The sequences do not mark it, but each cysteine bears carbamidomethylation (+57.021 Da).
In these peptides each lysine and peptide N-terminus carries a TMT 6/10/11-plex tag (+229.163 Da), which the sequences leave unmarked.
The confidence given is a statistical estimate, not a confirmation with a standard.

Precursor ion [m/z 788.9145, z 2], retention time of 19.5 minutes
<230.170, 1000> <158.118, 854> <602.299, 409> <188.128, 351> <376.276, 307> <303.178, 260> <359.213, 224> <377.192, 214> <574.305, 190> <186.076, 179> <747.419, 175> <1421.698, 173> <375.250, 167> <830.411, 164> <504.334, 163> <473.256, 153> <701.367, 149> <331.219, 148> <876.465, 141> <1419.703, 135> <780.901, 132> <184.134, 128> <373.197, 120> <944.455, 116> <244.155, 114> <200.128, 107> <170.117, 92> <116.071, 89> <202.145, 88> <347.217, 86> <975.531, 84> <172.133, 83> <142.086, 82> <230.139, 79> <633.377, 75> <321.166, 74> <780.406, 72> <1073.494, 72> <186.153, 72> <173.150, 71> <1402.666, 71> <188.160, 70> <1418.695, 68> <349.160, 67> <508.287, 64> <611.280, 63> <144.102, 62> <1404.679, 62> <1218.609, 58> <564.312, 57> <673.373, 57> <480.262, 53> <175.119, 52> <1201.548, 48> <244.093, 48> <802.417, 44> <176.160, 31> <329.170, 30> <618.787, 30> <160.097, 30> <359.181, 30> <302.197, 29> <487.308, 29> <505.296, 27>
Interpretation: ENEVENEQK - high
Elemental formula: C60[13C]8H111N15[15N]2O25 | Mass error: -0.1 ppm | Bonds covered: 8 of 8 | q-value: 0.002 | Measured neutral mass: 1575.814 Da | Specificity: one end was not made by the enzyme | Stretches of unproven order: none
Explained peaks:
<230.170, 1000>(cleaved tag) <158.118, 854>(?) <602.299, 409>(b(3)) <188.128, 351>(?) <376.276, 307>(y(1)) <303.178, 260>(?) <359.213, 224>(b(1)) <377.192, 214>(?) <574.305, 190>(a(3)) <186.076, 179>(?) <747.419, 175>(y(4)) <1421.698, 173>(?) <375.250, 167>(?) <830.411, 164>(b(5)) <504.334, 163>(y(2)) <473.256, 153>(b(2)) <701.367, 149>(b(4)) <331.219, 148>(a(1)) <876.465, 141>(y(5)) <1419.703, 135>(?) <780.901, 132>(prec-NH3^2+ isotope) <184.134, 128>(?) <373.197, 120>(?) <944.455, 116>(b(6)) <244.155, 114>(?) <200.128, 107>(?) <170.117, 92>(?) <116.071, 89>(?) <202.145, 88>(?) <347.217, 86>(?) <975.531, 84>(y(6)) <172.133, 83>(?) <142.086, 82>(?) <230.139, 79>(?) <633.377, 75>(y(3)) <321.166, 74>(?) <780.406, 72>(prec-NH3^2+) <1073.494, 72>(b(7)) <186.153, 72>(?) <173.150, 71>(?) <1402.666, 71>(?) <188.160, 70>(?) <1418.695, 68>(?) <349.160, 67>(?) <508.287, 64>(?) <611.280, 63>(?) <144.102, 62>(?) <1404.679, 62>(?) <1218.609, 58>(y(8)) <564.312, 57>(?) <673.373, 57>(a(4)) <480.262, 53>(?) <175.119, 52>(?) <1201.548, 48>(b(8)) <244.093, 48>(?) <802.417, 44>(a(5)) <176.160, 31>(?) <329.170, 30>(?) <618.787, 30>(?) <160.097, 30>(?) <359.181, 30>(?) <302.197, 29>(?) <487.308, 29>(y(2)-NH3) <505.296, 27>(?)

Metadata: Taxonomy: Mus musculus. Conditions of this sample: strain: C57BL/6 background; material: tibialis anterior muscle; health: mixed: healthy and Duchenne muscular dystrophy models; time: 80 weeks of age; multiplexed genotypes: wild type, mdx, mdx52 (3 mice each); fraction: IEF fraction 24. The sample was digested using trypsin. Recorded with HCD fragmentation (instrument: Q Exactive).